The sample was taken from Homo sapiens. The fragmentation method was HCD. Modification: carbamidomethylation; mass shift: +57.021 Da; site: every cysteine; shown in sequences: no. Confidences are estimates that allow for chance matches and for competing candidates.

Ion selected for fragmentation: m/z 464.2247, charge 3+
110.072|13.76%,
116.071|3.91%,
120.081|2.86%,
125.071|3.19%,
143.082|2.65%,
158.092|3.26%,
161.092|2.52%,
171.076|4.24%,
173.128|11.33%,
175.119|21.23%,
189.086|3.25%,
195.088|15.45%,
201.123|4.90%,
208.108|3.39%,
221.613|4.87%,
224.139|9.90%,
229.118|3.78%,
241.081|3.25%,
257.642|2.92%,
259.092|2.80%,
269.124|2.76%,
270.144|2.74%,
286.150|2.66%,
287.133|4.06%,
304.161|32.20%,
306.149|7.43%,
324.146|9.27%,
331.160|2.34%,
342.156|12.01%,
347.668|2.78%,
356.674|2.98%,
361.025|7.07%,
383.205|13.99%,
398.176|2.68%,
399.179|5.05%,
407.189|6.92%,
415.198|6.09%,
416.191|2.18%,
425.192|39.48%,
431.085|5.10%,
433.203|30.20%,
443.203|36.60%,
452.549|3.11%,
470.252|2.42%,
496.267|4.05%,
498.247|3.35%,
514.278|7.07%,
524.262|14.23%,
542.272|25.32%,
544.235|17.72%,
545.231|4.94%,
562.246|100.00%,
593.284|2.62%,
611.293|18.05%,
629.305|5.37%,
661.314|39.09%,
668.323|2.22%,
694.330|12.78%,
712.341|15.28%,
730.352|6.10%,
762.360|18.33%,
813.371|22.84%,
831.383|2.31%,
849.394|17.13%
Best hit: HGFTVSTVEEER
Assignment confidence: 0.99
Alternative assignments: nothing close
Mods: none
Molecular formula: C59H91N17O22
From protein: Persulfide dioxygenase ETHE1, mitochondrial (ETHE1, O95571)
Residues: 198-209
Observed mass: 1389.652 Da
Order not shown by the fragments: H1-G2
Fragment annotation:
175.119	y1
304.161	y2
433.203	y3
562.246	y4
661.314	y5
331.160	y5 2+
762.360	y6
849.394	y7
195.088	b2
342.156	b3
443.203	b4
542.272	b5
629.305	b6
730.352	b7
158.092	y1-NH3
286.150	y2-H2O
287.133	y2-NH3
415.198	y3-H2O
544.235	y4-H2O
831.383	y7-H2O
324.146	b3-H2O
425.192	b4-H2O
524.262	b5-H2O
611.293	b6-H2O
306.149	b6-H2O 2+
712.341	b7-H2O
356.674	b7-H2O 2+
514.278	a5
161.092	int(ST-CO)
171.076	int(ST-H2O)
173.128	int(TV-CO)
189.086	int(ST)
201.123	int(TV)
229.118	int(VE)
241.081	int(EE-H2O)
259.092	int(EE)
110.072	imm(H)
120.081	imm(F)